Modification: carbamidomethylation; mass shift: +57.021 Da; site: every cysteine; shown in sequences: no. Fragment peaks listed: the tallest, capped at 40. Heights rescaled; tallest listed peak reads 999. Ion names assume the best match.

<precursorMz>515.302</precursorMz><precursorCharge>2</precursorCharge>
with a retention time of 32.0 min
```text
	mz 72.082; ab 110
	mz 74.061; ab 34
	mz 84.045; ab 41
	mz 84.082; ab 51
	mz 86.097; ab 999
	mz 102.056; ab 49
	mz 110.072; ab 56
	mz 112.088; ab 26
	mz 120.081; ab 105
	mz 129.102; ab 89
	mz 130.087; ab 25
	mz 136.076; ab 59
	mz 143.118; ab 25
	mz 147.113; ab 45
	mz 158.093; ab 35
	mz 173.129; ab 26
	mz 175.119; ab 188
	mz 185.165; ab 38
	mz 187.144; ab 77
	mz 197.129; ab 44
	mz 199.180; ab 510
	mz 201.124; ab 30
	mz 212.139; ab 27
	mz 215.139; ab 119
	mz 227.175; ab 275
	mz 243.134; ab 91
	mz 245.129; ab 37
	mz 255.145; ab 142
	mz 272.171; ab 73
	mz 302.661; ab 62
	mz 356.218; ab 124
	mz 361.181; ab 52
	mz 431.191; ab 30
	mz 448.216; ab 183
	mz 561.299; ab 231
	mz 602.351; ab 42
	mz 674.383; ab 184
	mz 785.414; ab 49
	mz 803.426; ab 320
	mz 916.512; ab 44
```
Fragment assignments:
84.05: imm E-H2O
86.10: imm L/I
102.06: imm E
112.09: imm R-NH3
158.09: y1-NH3
173.13: int LS-CO
175.12: y1
199.18: a2
201.12: int LS
215.14: int LE-CO
227.18: b2
243.13: int LE
356.22: b3
361.18: y3
431.19: y4-NH3
448.22: y4
561.30: y5
674.38: y6
785.41: y7-H2O
803.43: y7
916.51: y8
Best match: LLEILSGER
Reliability: secure
Elemental formula: C45H80N12O15
Theoretical neutral mass: 1028.5866 Da
Bond coverage: 7 of 8
Source protein: Spectrin beta chain (EmuJ_000849000, A0A068YF82)
Taxon: Echinococcus multilocularis
Precursor neutral mass: 1028.589 Da
Order not fixed by the main ion series: G7-E8

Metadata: The analysed material came from Echinococcus multilocularis. Conditions of this sample: material: metacestode vesicle tissue; method: nanoLC C18, Q Exactive, data-dependent label-free. Protease used: trypsin. MS/MS fragmentation: HCD.